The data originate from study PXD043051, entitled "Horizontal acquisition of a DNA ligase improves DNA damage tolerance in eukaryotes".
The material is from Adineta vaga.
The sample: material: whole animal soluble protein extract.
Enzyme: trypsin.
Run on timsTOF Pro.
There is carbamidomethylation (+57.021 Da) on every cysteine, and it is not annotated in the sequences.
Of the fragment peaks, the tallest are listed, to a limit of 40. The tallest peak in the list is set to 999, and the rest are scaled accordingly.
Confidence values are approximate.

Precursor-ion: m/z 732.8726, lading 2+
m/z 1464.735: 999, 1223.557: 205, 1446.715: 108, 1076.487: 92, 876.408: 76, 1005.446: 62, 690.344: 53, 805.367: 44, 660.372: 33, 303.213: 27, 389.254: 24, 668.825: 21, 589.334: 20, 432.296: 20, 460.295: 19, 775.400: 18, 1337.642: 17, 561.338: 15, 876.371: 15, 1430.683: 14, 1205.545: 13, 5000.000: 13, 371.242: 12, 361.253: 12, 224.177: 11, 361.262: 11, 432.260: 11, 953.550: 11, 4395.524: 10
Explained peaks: 303.213 = y2, 432.260 = y3, 690.344 = y5, 805.367 = y6, 876.408 = y7, 1005.446 = y8, 1076.487 = y9, 1223.557 = y10, 668.825 = y11++, 389.254 = b3, 460.295 = b4, 589.334 = b5, 660.372 = b6, 775.400 = b7, 1205.545 = y10-H2O, 224.177 = b2-H2O, 371.242 = b3-H2O, 361.262 = a3, 432.296 = a4, 561.338 = a5, 1464.735 = p
Likeliest peptide: KLFAEADEEEKR - 99%
Modified residues: none; Molecular formula: C63H101N17O23; Mass error: +3.4 ppm; Bonds covered: 9 of 11; Neutral mass: 1463.731 Da